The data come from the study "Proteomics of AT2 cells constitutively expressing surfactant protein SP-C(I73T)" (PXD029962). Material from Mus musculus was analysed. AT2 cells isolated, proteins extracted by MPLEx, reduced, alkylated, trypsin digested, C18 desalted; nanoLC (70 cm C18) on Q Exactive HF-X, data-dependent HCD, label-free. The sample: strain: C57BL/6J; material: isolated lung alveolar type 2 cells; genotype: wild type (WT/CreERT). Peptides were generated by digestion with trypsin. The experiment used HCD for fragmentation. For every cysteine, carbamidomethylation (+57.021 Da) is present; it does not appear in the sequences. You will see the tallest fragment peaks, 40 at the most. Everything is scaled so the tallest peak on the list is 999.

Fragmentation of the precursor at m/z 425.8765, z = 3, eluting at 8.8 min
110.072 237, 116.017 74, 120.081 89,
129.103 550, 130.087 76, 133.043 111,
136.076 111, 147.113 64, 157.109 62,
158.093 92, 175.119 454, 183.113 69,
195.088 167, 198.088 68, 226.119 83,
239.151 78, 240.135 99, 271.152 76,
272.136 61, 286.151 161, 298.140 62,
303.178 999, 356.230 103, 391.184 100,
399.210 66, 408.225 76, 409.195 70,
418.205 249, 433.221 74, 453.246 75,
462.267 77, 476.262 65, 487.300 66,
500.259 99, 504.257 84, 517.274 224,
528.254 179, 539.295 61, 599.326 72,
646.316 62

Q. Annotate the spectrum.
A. Imm-C(cam) = 133.043 | y1-H2O = 157.109 | y1-NH3 = 158.093 | y1 = 175.119 | b2-H2O = 239.151 | b2-NH3 = 240.135 | y2-NH3 = 286.151 | y2 = 303.178 | b3 = 356.230 | y3 = 418.205 | b4-NH3 = 453.246 | y4 = 517.274 | y5 = 646.316

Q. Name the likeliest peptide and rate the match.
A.
#1 KQVNCEVDQR [0.99]

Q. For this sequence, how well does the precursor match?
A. Theoretical m/z 425.8752; mass error +3.1 ppm.

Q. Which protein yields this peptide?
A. Acetyl-CoA carboxylase 1 (Acaca, Q5SWU9), residues 1337 to 1346.

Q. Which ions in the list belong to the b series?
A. b3.

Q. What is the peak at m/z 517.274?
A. At m/z 517.274 the ion is y4, which denotes the last 4 residues (VDQR), charge 1+.